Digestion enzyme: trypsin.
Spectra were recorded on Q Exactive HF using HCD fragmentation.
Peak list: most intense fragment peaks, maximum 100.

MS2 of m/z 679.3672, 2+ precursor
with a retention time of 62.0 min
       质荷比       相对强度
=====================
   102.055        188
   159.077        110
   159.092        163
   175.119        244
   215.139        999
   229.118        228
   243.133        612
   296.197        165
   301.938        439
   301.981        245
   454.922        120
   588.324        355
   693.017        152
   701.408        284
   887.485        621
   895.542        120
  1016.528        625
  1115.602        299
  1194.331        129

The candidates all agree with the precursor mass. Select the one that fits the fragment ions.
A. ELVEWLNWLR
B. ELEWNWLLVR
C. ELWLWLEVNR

It is A, ELVEWLNWLR.

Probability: 0.99
Ions assigned:
a1	102.055
Imm-W	159.092
y1	175.119
a2	215.139
int VE	229.118
b2	243.133
y4	588.324
y5	701.408
y6	887.485
y7	1016.528
y8	1115.602